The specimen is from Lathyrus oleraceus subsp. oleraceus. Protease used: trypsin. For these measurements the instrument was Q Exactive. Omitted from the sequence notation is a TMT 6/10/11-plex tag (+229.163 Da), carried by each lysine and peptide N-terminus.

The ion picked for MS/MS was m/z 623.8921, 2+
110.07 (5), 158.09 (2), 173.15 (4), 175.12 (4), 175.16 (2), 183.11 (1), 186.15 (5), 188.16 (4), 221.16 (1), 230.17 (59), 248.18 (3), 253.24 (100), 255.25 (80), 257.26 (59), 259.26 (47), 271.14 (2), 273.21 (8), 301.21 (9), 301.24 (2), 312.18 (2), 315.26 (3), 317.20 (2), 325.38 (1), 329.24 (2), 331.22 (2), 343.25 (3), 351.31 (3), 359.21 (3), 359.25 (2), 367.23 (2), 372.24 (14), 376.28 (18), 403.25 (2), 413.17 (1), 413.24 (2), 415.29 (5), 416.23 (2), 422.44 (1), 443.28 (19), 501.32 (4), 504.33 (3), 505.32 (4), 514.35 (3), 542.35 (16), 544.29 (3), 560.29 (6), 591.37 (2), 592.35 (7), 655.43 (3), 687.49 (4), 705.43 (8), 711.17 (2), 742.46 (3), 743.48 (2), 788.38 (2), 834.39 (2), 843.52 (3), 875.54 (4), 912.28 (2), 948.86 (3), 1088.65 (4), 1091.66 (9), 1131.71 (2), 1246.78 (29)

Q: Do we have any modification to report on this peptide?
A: No reportable modification.

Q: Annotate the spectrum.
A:
376.28: y1 +K
505.32: y2 +E
592.35: y3 +S
705.43: y4 +L
875.54: y6 +AV
301.21: b1 +A
372.24: b2 +A
443.28: b3 +A
542.35: b4 +V
655.43: b5 +L
742.46: b6 +S
359.25: y1-NH3
273.21: a1
415.29: a3
514.35: a4
1246.78: prec
230.17: intact tag

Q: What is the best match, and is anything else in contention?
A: {"AAAVLSEK": "secure"}

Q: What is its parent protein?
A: La protein 1 (KIW84_061051, A0A9D4W3A2, Pisum sativum), residues 403 to 410.

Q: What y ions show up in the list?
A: y1, y2, y3, y4 and y6.